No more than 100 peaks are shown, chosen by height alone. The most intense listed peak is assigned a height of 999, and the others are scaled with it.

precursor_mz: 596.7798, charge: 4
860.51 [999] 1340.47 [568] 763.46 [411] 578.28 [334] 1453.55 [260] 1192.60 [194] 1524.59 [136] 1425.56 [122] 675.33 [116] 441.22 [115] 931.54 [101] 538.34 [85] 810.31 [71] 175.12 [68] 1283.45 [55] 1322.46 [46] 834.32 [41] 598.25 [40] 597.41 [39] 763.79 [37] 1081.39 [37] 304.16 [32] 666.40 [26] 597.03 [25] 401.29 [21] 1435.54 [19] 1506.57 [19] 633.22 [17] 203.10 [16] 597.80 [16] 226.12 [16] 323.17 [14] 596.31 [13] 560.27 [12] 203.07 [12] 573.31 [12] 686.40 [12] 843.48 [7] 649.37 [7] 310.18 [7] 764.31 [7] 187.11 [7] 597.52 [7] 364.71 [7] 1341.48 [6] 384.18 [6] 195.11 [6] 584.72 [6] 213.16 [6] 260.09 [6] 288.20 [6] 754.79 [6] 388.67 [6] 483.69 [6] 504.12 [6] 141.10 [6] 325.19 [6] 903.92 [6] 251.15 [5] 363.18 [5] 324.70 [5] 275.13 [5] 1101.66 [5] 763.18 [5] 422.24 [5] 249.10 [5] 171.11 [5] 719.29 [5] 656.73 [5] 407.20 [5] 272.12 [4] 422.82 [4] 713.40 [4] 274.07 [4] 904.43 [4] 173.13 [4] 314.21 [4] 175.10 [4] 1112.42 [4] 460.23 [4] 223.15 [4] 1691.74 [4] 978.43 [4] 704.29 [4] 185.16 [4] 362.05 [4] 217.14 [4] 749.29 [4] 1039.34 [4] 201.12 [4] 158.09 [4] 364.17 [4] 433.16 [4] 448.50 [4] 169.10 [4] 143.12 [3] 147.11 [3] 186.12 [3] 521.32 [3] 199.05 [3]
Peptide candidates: {"CPH(ox)HERCSDSDGLAPPQHLIR": "25%", "CPHH(ox)ERCSDSDGLAPPQHLIR": "25%", "CP(ox)HHERCSDSDGLAPPQHLIR": "20%", "none of these": "30%"}
Too few site-determining ions to place the modification firmly.
Observed mass: 2383.090 Da
What each peak is under the best match: 141.10: internal AP-CO, 143.12: internal GL-CO, 158.09: y1-NH3, 169.10: internal AP, 171.11: internal GL, 175.12: y1, 195.11: internal PP, 203.07: internal SD, 223.15: internal HL-CO, 226.12: internal PQ, 251.15: internal HL, 260.09: internal SDG, 288.20: y2, 323.17: internal PPQ, 325.19: y5-NH3 2+, 363.18: internal PQH, 388.67: b6 2+, 401.29: y3, 422.24: y7-NH3 2+, 460.23: internal PPQH, 483.69: b8 2+, 521.32: y4-NH3, 538.34: y4, 573.31: internal PPQHL, 584.72: b10 2+, 633.22: b11-H2O 2+, 649.37: y5-NH3, 666.40: y5, 686.40: internal PPQHLI, 763.46: y6, 843.48: y7-NH3, 860.51: y7, 931.54: y8, 1081.39: b9, 1101.66: y10, 1283.45: b11, 1322.46: b12-H2O, 1340.47: b12, 1425.56: a13, 1435.54: b13-H2O, 1453.55: b13, 1506.57: b14-H2O, 1524.59: b14

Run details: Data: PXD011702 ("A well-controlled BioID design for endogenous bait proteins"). This one is from Homo sapiens. Sample conditions: strain: HCT116; material: cells; treatment: doxorubicin and biotin; dose: doxorubicin 1 µM; biotin 50 µM; time: 24 h; medium: McCoy's 5A with dialyzed FBS; extract: streptavidin enrichment of biotinylated proteins. Protease: trypsin. Data were collected on Q Exactive. Charge deconvolution was applied to those fragments whose charge was readable.